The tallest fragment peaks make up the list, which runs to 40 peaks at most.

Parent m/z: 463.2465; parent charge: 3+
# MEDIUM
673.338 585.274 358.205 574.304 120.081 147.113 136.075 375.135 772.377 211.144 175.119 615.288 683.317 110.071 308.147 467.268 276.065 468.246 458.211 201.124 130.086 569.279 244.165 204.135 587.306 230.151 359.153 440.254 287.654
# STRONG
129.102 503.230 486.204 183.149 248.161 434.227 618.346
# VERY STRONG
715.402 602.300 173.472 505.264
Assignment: KVC(+58.01)NVAPIAGETK (0.99)
Modifications: carboxymethylation on C3; Calculated monoisotopic mass: 1386.7177 Da; Precursor mass error: -0.0 ppm; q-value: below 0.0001; Organism: Homo sapiens
Annotation:
- 147.113: y1
- 248.161: y2
- 434.227: y4
- 505.264: y5
- 618.346: y6
- 715.402: y7
- 358.205: y7^2+
- 503.230: b4
- 602.300: b5
- 673.338: b6
- 129.102: y1-18
- 130.086: y1-17
- 230.151: y2-18
- 211.144: b2-17
- 486.204: b4-17
- 585.274: b5-17
- 574.304: a5
- 276.065: internal C(+58.01)N
- 375.135: internal VC(+58.01)N
- 468.246: internal PIAGE

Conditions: Species of origin: Homo sapiens. Proteolytic enzyme: trypsin. Measured on Orbitrap Fusion.